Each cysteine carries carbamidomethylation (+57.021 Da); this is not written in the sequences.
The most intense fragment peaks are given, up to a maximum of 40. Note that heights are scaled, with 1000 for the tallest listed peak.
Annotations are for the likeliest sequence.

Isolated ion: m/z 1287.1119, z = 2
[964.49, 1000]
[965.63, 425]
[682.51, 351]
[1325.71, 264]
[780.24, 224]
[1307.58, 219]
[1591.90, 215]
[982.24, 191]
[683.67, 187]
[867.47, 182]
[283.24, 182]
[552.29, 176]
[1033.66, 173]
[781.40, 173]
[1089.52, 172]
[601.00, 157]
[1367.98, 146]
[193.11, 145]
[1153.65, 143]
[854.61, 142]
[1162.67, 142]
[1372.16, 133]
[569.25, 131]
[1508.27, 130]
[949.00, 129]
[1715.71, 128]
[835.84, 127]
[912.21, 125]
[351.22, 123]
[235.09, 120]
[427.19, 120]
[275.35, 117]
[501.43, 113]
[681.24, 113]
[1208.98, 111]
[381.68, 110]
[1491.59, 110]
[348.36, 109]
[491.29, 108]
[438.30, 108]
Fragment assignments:
283.24 y2
491.29 y4-H2O
780.24 b8
867.47 y8
964.49 y9
965.63 y9 M+1
982.24 b10
1089.52 b23++
1162.67 y11
1307.58 b14-NH3
1491.59 b16-NH3
1591.90 y16
Call: SN[Ammonia-loss]SSGNLHMAGLTASPTPPSSSIITY
Certainty: 20%
Alternative assignments: SNSSGN[Ammonia-loss]LHMAGLTASPTPPSSSIITY (confidence 20%)
Observed mass: 2572.209 Da

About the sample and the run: The sample derives from Homo sapiens. The proteins had been digested by trypsin. Instrument | Orbitrap Fusion Lumos. Fragment tolerance: 0.5 m/z.